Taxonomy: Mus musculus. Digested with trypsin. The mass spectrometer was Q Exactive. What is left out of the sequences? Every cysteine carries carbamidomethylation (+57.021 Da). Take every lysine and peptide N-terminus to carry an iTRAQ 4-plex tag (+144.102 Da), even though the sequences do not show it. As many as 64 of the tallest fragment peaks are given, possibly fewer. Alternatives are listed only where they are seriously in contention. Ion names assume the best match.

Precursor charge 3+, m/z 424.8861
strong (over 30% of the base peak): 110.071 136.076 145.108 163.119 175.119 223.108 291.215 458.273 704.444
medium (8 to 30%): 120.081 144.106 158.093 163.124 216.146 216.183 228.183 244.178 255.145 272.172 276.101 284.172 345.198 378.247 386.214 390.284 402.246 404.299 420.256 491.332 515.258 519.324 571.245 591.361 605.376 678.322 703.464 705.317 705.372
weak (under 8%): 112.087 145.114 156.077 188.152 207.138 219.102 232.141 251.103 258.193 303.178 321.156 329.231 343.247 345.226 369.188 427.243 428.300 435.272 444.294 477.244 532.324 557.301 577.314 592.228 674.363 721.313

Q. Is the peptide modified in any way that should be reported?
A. No modification to report.

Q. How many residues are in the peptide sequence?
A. It has 9 residues.

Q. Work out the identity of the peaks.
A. 110.071 -> imm. H | 112.087 -> imm. R-NH3 | 136.076 -> imm. Y | 145.108 -> tag ion | 158.093 -> y1-NH3 | 175.119 -> y1 | 216.183 -> a1 | 244.178 -> b1 | 255.145 -> y2-NH3 | 272.172 -> y2 | 343.247 -> b2 | 369.188 -> y3-NH3 | 386.214 -> y3 | 458.273 -> b3 | 515.258 -> y4 | 678.322 -> y5

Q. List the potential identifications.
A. VVDHYENPR (near certain)

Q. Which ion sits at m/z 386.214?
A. The signal at m/z 386.214 corresponds to y3, namely the last 3 residues (NPR), charge 1+.